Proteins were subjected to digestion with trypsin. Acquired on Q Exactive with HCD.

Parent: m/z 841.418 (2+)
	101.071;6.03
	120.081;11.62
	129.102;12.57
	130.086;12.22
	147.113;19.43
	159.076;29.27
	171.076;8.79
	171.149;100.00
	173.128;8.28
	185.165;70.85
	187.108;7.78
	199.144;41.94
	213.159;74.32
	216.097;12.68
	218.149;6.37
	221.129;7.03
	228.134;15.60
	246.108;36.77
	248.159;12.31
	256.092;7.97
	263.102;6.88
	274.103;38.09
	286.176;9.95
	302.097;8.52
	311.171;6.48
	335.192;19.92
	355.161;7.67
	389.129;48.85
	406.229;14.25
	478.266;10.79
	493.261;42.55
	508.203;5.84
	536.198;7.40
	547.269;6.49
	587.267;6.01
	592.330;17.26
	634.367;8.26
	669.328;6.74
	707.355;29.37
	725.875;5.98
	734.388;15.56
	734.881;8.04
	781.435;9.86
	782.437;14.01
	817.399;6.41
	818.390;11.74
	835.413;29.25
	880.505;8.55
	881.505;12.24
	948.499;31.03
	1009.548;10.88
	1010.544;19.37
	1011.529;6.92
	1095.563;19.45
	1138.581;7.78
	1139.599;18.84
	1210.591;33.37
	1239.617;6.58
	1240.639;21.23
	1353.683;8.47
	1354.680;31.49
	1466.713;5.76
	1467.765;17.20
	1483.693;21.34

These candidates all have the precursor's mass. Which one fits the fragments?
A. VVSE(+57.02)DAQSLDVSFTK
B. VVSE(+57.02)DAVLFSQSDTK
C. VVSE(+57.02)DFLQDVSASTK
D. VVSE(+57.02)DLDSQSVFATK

VVSE(+57.02)DFLQDVSASTK, labeled C. For the b and y ions, the match counts are 8 for A, 8 for B, 15 for C and 8 for D.

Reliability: 90%
Ions assigned: 147.113 y1; 248.159 y2; 335.192 y3; 406.229 y4; 493.261 y5; 592.330 y6; 707.355 y7; 835.413 y8; 948.499 y9; 1095.563 y10; 1210.591 y11; 1483.693 y13; 199.144 b2; 286.176 b3; 587.267 b5; 129.102 y1-H2O; 130.086 y1-NH3; 817.399 y8-H2O; 818.390 y8-NH3; 171.149 a2; 159.076 int. SA; 187.108 int. VS; 246.108 int. SAS; 256.092 int. SE(+57.02)-H2O; 263.102 int. DF; 274.103 int. SE(+57.02); 302.097 int. E(+57.02)D; 389.129 int. SE(+57.02)D; 536.198 int. SE(+57.02)DF; 101.071 imm(Q); 120.081 imm(F)